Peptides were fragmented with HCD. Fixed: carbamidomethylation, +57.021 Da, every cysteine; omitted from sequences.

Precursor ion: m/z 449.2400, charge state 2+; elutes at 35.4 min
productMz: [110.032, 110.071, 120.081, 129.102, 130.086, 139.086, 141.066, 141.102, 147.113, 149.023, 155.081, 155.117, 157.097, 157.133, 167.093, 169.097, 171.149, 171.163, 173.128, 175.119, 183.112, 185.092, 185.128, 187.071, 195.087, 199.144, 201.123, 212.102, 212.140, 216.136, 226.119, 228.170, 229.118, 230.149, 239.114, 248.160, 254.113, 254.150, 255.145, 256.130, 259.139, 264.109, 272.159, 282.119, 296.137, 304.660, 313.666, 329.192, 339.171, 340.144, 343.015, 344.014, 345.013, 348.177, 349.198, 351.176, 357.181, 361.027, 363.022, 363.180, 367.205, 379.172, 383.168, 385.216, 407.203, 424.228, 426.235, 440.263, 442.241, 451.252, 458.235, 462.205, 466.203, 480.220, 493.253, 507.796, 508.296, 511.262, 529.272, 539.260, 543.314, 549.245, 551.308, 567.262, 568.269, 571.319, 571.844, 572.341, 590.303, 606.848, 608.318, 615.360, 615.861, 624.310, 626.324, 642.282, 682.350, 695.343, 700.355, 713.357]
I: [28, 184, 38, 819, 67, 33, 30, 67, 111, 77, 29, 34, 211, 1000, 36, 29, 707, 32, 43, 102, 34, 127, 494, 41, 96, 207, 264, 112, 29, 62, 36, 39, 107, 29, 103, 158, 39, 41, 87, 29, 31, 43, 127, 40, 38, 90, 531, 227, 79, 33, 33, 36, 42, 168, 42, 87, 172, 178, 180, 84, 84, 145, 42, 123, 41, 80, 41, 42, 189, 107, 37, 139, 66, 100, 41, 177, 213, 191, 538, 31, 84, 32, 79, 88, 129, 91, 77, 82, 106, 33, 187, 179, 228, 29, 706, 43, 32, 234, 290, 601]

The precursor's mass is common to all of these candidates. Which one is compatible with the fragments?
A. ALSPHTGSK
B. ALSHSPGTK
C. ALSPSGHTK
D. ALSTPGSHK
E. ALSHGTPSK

C
The b and y ion matches total 8 for A, 8 for B, 11 for C, 7 for D and 7 for E.

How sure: 0.90
Marked peaks: 157.133 [a2], 129.102 [y1-H2O], 626.324 [y6], 713.357 [y7], 529.272 [y5], 313.666 [y6 2+], 185.128 [b2], 201.123 [internal LS], 695.343 [y7-H2O], 157.097 [internal SP-CO], 511.262 [y5-H2O], 442.241 [y4], 608.318 [y6-H2O], 110.071 [H immonium], 357.181 [y7 2+], 348.177 [y7-H2O 2+], 248.160 [y2], 379.172 [internal PSGH], 185.092 [internal SP], 272.159 [b3], 385.216 [y3], 147.113 [y1], 239.114 [internal HT], 480.220 [internal PSGHT], 195.087 [internal GH], 304.660 [y6-H2O 2+], 367.205 [y3-H2O], 424.228 [y4-H2O], 130.086 [y1-NH3], 264.109 [internal SGH-H2O], 173.128 [internal LS-CO], 383.168 [internal SGHT], 254.150 [b3-H2O], 282.119 [internal SGH], 296.137 [internal GHT], 167.093 [internal GH-CO], 183.112 [internal LS-H2O], 230.149 [y2-H2O]